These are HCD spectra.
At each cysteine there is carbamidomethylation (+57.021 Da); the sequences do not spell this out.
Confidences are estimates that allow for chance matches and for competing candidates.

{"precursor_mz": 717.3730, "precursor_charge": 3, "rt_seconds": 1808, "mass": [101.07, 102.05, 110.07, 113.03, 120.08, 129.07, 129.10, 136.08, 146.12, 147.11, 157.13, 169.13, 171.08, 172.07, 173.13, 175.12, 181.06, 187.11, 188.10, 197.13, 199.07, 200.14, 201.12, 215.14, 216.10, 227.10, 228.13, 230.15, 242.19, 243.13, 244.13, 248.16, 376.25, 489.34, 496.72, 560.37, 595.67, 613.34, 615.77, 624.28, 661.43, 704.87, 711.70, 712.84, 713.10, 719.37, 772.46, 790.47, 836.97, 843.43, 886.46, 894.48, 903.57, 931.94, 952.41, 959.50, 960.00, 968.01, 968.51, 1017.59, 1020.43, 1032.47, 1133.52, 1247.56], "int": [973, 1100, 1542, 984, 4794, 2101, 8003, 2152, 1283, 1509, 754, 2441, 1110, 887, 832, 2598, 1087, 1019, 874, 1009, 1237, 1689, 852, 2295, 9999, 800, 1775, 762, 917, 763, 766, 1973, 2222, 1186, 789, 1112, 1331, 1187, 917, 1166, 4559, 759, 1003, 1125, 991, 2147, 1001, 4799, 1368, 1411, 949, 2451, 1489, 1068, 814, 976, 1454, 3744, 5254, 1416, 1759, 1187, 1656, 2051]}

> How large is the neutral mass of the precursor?
From (m/z − 1.00728) × 3 we get 2149.097 Da.

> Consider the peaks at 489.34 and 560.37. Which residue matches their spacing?
The separation is 71.03, consistent with alanine (A) at residue mass 71.04.

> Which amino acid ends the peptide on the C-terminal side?
It is lysine (K).

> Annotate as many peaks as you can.
216.10: b2
129.10: y1-H2O
968.51: y17 2+ iso1
790.47: y7
120.08: Imm-F
661.43: y6
968.01: y17 2+
894.48: y16 2+
215.14: int. IE-CO
376.25: y3
1247.56: b11
248.16: y2
228.13: int. LN
1020.43: b9
200.14: int. LN-CO
1133.52: b10
147.11: y1
960.00: y17-NH3 2+ iso1
1017.59: y9
836.97: y15 2+
199.07: b2-NH3
489.34: y4
624.28: b11 2+
560.37: y5
102.05: Imm-E
711.70: precursor-NH3 3+
959.50: y17-NH3 2+
242.19: int. IK
615.77: b11-NH3 2+
188.10: a2
243.13: int. IE
230.15: y2-H2O

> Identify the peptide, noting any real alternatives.
#1 TNFDAERDALNIETAIKTK, 0.99

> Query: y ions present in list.
y1, y2, y3, y4, y5, y6, y7, y9, y15, y16 and y17.

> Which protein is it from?
Annexin A2 (ANXA2, P07355), residues 31 to 49; it is shared, with other genes numbering 1.

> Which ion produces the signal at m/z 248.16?
m/z 248.16 corresponds to y2, i.e. the last 2 residues (TK), charge 1+.